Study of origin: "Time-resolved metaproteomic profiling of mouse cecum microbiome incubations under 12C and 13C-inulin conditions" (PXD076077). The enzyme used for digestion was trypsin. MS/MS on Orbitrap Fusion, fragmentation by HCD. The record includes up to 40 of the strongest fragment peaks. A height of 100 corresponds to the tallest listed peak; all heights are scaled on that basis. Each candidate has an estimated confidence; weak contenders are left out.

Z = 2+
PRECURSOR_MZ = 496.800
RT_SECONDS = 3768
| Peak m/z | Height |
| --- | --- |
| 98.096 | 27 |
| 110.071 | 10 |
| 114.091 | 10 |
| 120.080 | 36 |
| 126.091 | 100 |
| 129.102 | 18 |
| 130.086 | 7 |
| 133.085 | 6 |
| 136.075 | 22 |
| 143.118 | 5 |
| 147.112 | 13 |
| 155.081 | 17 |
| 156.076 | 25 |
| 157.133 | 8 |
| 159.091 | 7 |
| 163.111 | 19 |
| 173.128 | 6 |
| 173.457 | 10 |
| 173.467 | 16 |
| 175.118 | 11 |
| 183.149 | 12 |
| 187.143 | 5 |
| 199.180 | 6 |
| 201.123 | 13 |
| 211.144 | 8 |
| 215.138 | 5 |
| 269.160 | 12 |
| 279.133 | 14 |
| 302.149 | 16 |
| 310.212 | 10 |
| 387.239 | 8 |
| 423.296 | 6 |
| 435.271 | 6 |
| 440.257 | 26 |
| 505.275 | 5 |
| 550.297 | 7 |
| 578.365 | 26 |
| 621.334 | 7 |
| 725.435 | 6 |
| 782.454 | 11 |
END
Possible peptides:
* LPGFPIVLH: 0.98
Modifications: none
Formula: C50H77N11O10
Explained intensity: 35%
Bonds covered: 6 of 8
Order taken from the database: P5-V7
Peak annotations: 120.080 [immonium F], 440.257 [y8^2], 578.365 [y5], 156.076 [y1], 302.149 [int PGF], 269.160 [y2], 183.149 [a2], 782.454 [y7], 310.212 [int PIV], 110.071 [immonium H], 211.144 [b2], 423.296 [int PIVL], 725.435 [y6]